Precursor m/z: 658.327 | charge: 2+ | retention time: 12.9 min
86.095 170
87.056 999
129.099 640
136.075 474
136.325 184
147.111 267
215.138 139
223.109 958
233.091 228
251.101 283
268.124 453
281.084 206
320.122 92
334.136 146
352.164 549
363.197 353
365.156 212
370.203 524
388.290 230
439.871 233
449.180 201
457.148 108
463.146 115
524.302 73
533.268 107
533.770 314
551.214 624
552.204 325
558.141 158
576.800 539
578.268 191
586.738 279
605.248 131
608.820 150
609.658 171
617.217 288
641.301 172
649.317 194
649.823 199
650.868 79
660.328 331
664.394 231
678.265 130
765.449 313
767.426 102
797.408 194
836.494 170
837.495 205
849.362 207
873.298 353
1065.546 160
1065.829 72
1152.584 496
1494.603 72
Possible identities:
- YSNDATFEIKK	99%
Modified residues: none; Share of listed intensity explained: 45%; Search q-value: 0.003; Protein match: Pyruvate dehydrogenase E1 component subunit alpha (PDHA2, A0A5F5PZG6); Protein positions: 79-89; Protein's organism: Equus caballus; Observed mass: 1314.639 Da
What each peak is:
ion	m/z
imm(L/I)	86.10
imm(N)	87.06
imm(Y)	136.08
y1	147.11
a2	223.11
b2-H2O	233.09
b2	251.10
y3	388.29
b4-NH3	463.15
b5	551.21
y10^2	576.80
precursor-H2O^2	649.32
precursor-NH3^2	649.82
y5	664.39
y6	765.45
y7	836.49
y9	1065.55
y10	1152.58

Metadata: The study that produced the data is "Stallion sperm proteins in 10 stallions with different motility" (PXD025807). The analysed material came from Equus caballus. Conditions of this sample: material: spermatozoa; method: reversed-phase UHPLC, positive ESI, Q-TOF, auto MS/MS, label-free. Digestion protease: trypsin. Frag. method: CID.